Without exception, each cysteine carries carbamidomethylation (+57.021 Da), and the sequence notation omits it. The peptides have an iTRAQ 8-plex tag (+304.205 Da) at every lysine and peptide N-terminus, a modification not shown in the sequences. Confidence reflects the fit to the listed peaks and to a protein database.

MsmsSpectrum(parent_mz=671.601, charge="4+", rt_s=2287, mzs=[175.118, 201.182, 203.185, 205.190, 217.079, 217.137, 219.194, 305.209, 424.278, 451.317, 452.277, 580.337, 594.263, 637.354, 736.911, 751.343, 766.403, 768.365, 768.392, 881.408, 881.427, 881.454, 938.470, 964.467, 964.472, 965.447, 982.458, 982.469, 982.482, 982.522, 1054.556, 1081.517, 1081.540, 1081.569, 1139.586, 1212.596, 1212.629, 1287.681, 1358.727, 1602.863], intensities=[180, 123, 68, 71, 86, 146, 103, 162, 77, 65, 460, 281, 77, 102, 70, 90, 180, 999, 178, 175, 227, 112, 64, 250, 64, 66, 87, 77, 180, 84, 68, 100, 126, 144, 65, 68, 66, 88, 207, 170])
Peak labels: 175.118 [y1], 768.365 [y6], 1287.681 [y8], 1358.727 [y9], 1602.863 [y11], 452.277 [b1], 580.337 [b2], 637.354 [b3], 766.403 [b4], 881.427 [b5], 982.482 [b6], 1081.540 [b7], 1212.596 [b8], 751.343 [y6-17], 964.467 [b6-18], 965.447 [b6-17], 424.278 [a1], 217.079 [internal-DT], 305.209 [cleaved tag]
Best candidate: FQGEDTVMIASKPYAFDR (0.99)
Formula: C107[13C]14H187N29[15N]2O35S
Theoretical neutral mass: 2682.3937 Da
Explained intensity: 67%
Cleavages seen: 12 of 17
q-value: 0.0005
From protein: Kinesin-like protein (KIF5B, A0ABI7ZCH8)
Species: Felis catus
Precursor neutral mass: 2682.375 Da

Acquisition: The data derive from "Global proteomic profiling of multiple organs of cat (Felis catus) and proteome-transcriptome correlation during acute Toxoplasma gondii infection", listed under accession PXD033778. The sample was prepared from Felis catus. Experimental condition: time: 7 days post-infection. Cleavage enzyme: trypsin. MS instrument: TripleTOF 5600.